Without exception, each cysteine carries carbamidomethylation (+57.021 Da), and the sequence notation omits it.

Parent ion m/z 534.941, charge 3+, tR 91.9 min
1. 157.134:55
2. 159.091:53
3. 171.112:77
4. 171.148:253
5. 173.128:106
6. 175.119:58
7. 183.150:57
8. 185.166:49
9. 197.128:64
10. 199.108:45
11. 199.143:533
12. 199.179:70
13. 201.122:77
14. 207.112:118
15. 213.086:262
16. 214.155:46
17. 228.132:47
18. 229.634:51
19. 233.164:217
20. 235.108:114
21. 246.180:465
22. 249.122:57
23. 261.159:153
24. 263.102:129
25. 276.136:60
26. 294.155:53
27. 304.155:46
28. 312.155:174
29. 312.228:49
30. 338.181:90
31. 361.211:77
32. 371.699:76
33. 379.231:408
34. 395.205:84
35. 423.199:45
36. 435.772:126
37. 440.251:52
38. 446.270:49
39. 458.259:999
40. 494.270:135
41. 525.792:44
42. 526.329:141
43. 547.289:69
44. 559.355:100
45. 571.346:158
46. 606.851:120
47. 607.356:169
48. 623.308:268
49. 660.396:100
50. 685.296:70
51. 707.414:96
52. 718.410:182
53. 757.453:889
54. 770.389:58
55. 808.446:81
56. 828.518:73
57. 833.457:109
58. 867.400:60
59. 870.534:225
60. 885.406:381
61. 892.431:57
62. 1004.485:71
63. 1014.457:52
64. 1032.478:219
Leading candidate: TVHGVEFDFIPDVK - confident, 99%
Modifications: none; Molecular formula: C75H111N17O22; Monoisotopic mass: 1601.8090 Da; Cleavages seen: 11 of 13; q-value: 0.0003; Peptide ends: one end was not made by the enzyme; Residues whose order the peaks leave open: T1-V2, V13-K14
Fragment matches:
  458.26 y4
  246.18 y2
  885.41 b8
  623.31 b6
  1032.48 b9
  718.41 y6
  312.16 internal PDV
  571.35 y5
  494.27 b5
  173.13 a2
  338.18 b3
  395.21 b4
  201.12 b2
  361.21 y3
  1004.49 a9
  867.40 b8-H2O
  770.39 b7
  294.16 internal VHG
  1014.46 b9-H2O
  440.25 y4-H2O
  229.63 y4^2+
  423.20 internal HGVE

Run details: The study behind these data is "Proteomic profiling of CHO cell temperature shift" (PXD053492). Origin (species): Cricetulus griseus. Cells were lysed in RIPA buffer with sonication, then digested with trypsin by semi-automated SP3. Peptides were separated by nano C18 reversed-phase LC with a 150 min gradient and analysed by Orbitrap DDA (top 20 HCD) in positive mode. Experimental condition: strain: CHO-K1 (monoclonal antibody producing); material: cells; medium: SFM-II; treatment: temperature shift to 31 °C. Proteolytic enzyme: trypsin. These are HCD spectra acquired on Orbitrap Eclipse.